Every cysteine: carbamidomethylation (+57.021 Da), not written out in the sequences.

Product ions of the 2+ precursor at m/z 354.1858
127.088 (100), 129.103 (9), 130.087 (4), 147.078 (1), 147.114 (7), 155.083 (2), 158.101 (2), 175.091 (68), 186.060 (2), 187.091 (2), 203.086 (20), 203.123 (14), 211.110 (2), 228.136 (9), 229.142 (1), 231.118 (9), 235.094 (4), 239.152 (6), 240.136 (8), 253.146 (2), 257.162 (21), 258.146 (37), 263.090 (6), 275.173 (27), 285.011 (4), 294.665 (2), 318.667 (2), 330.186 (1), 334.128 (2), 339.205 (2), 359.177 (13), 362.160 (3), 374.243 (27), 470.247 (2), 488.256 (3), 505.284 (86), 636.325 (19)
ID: AMMVQK [very strong]
Modifications: none | Molecular formula: C29H54N8O8S2 | Mass error: +9.1 ppm | Explained intensity: 74% | Backbone bonds with an ion: 5 of 5 | Taxon: Homo sapiens | Precursor neutral mass: 706.357 Da
Fragment assignments: 147.11 (y1); 275.17 (y2); 374.24 (y3); 505.28 (y4); 253.15 (y4²⁺); 636.33 (y5); 318.67 (y5²⁺); 203.09 (b2); 334.13 (b3); 129.10 (y1-H2O); 130.09 (y1-NH3); 257.16 (y2-H2O); 258.15 (y2-NH3); 488.26 (y4-NH3); 175.09 (a2); 203.12 (internal MV-CO); 228.14 (internal VQ); 231.12 (internal MV); 235.09 (internal MM-CO); 263.09 (internal MM); 359.18 (internal MVQ); 362.16 (internal MMV)

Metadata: Sample origin: Homo sapiens. Digestion enzyme: trypsin. Acquired with HCD fragmentation.